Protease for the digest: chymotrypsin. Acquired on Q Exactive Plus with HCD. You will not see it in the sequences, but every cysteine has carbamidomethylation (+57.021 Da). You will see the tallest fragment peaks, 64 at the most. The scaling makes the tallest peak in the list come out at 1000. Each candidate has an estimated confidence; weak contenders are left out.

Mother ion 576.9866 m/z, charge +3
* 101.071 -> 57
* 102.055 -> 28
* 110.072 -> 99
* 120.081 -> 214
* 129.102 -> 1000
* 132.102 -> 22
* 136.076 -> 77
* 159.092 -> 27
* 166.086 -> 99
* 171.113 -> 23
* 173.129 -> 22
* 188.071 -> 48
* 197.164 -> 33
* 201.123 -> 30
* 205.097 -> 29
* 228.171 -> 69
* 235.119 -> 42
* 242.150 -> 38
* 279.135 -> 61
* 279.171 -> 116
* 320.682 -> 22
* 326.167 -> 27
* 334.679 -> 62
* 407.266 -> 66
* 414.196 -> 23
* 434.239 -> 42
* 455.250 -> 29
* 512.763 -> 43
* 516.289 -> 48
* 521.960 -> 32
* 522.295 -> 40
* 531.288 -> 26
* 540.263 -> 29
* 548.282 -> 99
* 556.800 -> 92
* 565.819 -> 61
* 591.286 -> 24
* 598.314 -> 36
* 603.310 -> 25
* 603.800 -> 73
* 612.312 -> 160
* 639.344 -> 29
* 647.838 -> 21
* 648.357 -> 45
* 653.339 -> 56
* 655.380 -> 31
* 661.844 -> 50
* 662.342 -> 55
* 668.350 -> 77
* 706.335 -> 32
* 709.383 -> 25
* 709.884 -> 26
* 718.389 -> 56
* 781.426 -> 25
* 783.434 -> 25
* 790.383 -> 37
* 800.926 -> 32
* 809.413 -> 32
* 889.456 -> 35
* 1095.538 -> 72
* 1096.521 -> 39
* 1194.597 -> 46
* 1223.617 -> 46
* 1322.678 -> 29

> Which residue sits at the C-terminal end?
Phenylalanine, F.

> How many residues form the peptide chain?
A total of 15 residues.

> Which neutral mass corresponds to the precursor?
It is 1727.938 Da, since (m/z − 1.00728) × 3 gives that value.

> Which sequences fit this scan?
{"KSAFPHLQDAQVKLF": "99%"}

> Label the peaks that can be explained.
{"101.071": "imm. Q", "110.072": "imm. H", "120.081": "imm. F", "166.086": "y1", "228.171": "internal-VK", "235.119": "internal-PH", "242.150": "internal-LQ", "279.171": "y2", "326.167": "b6-17(2+)", "334.679": "b6(2+)", "407.266": "y3", "414.196": "internal-DAQV", "434.239": "b4", "455.250": "b8(2+)", "512.763": "b9(2+)", "522.295": "y9-18(2+)", "531.288": "b5", "548.282": "b10(2+)", "591.286": "internal-PHLQD", "603.310": "b11-18(2+)", "603.800": "b11-17(2+)", "612.312": "b11(2+)", "639.344": "y11-18(2+)", "648.357": "y11(2+)", "653.339": "b12-17(2+)", "661.844": "b12(2+)", "662.342": "b12(2+)+i", "668.350": "b6", "781.426": "b7", "800.926": "y14(2+)", "1223.617": "b11", "1322.678": "b12"}

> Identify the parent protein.
Exportin-1 (XPO1, O14980), residues 983 to 997.

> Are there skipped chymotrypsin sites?
2 altogether: after L7 and L14.